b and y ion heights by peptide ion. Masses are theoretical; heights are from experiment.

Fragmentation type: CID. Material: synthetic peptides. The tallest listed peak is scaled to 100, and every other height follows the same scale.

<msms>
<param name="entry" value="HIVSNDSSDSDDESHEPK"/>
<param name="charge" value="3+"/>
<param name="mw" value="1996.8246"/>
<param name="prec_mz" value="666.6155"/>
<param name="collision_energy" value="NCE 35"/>
<x>244.166 251.150 333.664 350.219 363.674 373.208 377.180 421.188 478.209 510.267 521.725 551.294 579.731 597.299 623.247 726.342 753.353 781.298 813.319 824.814 840.385 841.369 874.348 877.840 930.890 955.412 956.396 1042.444 1043.428 1157.471 1158.455 1245.487 1272.497 1332.519</x>
<i>6 13 1 3 1 2 1 4 2 2 16 2 6 4 6 4 4 4 5 15 2 6 100 33 20 10 10 2 7 2 6 3 2 1</i>
<ion>"y2" "b2" "b6^2" "b3" "y6^2" "y3" "b7^2" "y7^2" "b9^2" "y4" "b10^2" "b5" "y10^2" "y5" "y11^2" "y6" "b7" "y14^2" "b15^2" "y15^2" "b8" "y7" "y16^2" "b16^2" "y17^2" "b9" "y8" "b10" "y9" "b11" "y10" "y11" "b12" "y12"</ion>
</msms>

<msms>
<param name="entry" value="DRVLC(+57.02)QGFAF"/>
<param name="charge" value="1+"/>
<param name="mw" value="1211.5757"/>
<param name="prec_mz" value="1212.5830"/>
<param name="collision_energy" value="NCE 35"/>
<x>772.377 829.398 976.467 1047.504 1097.556</x>
<i>1 1 2 6 100</i>
<ion>"b6" "b7" "b8" "b9" "y9"</ion>
</msms>

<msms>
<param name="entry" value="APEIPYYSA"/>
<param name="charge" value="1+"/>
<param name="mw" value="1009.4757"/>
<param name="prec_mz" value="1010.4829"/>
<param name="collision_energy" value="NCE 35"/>
<x>340.150 411.224 600.266 671.340 713.350 834.403 921.435 939.446</x>
<i>5 3 100 9 13 48 21 3</i>
<ion>"y3" "b4" "y5" "b6" "y6" "b7" "b8" "y8"</ion>
</msms>

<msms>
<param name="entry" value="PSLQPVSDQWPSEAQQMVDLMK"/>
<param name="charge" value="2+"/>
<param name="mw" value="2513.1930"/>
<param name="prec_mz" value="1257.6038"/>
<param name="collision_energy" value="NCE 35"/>
<x>426.235 506.264 523.287 605.333 622.356 640.305 709.388 736.373 824.415 845.900 864.432 946.930 952.473 992.490 996.464 1044.990 1063.527 1109.019 1138.553 1165.561 1192.570 1209.077 1235.605 1279.602 1322.638 1376.655 1451.680 1522.717 1562.734 1650.776 1690.793 1778.834 1805.820 1892.852 1991.920</x>
<i>7 4 1 4 5 1 4 5 16 1 4 1 8 5 5 13 12 26 29 4 7 1 7 4 3 100 5 4 22 4 9 4 7 14 3</i>
<ion>"b4" "y4" "b5" "y5" "b6" "y11^2" "b7" "y6" "b8" "y14^2" "y7" "y16^2" "b9" "y8" "y17^2" "y18^2" "y9" "y19^2" "b10" "y20^2" "y10" "y21^2" "b11" "y11" "b12" "y12" "b13" "b14" "y13" "b15" "y14" "b16" "y15" "y16" "y17"</ion>
</msms>

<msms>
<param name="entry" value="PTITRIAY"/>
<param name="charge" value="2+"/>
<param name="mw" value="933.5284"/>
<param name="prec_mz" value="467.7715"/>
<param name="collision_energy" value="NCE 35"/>
<x>182.081 199.108 253.118 285.174 312.192 341.716 366.202 368.721 377.235 413.239 419.245 522.303 569.341 623.351 682.425 736.435 753.462 837.483</x>
<i>47 30 14 23 23 20 3 18 92 8 3 11 12 60 20 100 63 36</i>
<ion>"y1" "b2" "y2" "b5^2" "b3" "b6^2" "y3" "y6^2" "b7^2" "b4" "y7^2" "y4" "b5" "y5" "b6" "y6" "b7" "y7"</ion>
</msms>

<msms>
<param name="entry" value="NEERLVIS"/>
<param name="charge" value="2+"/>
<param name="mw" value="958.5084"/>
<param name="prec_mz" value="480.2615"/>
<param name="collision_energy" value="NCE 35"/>
<x>219.134 244.093 265.122 318.202 371.198 373.135 423.240 427.740 529.237 587.388 642.321 716.430 741.389 854.473</x>
<i>21 5 1 1 19 1 2 100 1 3 6 12 64 11</i>
<ion>"y2" "b2" "b4^2" "y3" "b6^2" "b3" "y7^2" "b7^2" "b4" "y5" "b5" "y6" "b6" "b7"</ion>
</msms>

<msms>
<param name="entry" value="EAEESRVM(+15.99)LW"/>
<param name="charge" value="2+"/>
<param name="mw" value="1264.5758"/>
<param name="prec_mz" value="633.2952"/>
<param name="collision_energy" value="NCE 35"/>
<x>205.097 318.181 459.172 465.217 474.708 531.250 533.255 546.204 564.285 702.305 720.386 801.374 807.418 936.461 948.409 1061.493 1065.503</x>
<i>56 100 11 67 6 83 11 11 39 17 22 28 39 17 56 72 11</i>
<ion>"y1" "y2" "b4" "y3" "b8^2" "b9^2" "y8^2" "b5" "y4" "b6" "y5" "b7" "y6" "y7" "b8" "b9" "y8"</ion>
</msms>

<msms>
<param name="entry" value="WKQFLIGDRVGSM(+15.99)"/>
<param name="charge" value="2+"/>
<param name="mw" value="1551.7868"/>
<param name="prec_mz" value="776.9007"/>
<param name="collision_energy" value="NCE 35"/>
<x>310.107 315.182 340.655 409.175 425.708 437.253 443.240 482.250 555.784 565.276 572.817 590.309 619.814 622.351 650.862 680.303 683.861 694.378 703.393 737.325 816.477 850.409 873.498 963.493 988.525 1110.561 1144.626 1238.620 1243.695 1300.716 1387.748</x>
<i>2 11 2 7 5 2 18 2 5 16 8 11 7 11 7 13 10 21 34 100 52 46 8 31 16 38 7 46 13 3 2</i>
<ion>"y3" "b2" "y6^2" "y4" "y8^2" "b7^2" "b3" "y9^2" "y10^2" "y5" "b9^2" "b4" "y11^2" "b10^2" "b11^2" "y6" "y12^2" "b12^2" "b5" "y7" "b6" "y8" "b7" "y9" "b8" "y10" "b9" "y11" "b10" "b11" "b12"</ion>
</msms>

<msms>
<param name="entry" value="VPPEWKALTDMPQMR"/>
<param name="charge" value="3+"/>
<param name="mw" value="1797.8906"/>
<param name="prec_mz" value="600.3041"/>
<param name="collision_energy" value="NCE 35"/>
<x>197.128 531.271 569.301 634.821 662.311 688.844 753.366 777.338 801.892 850.418 878.386</x>
<i>4 7 3 3 5 3 1 3 100 5 3</i>
<ion>"b2" "y4" "b10^2" "b11^2" "y5" "y11^2" "y12^2" "y6" "y13^2" "y14^2" "y7"</ion>
</msms>

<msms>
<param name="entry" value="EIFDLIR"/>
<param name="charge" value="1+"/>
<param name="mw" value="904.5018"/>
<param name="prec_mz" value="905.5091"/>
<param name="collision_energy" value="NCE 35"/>
<x>288.203 390.202 401.287 505.229 516.314 618.313 663.382 731.397 776.466</x>
<i>3 2 100 20 7 22 5 9 73</i>
<ion>"y2" "b3" "y3" "b4" "y4" "b5" "y5" "b6" "y6"</ion>
</msms>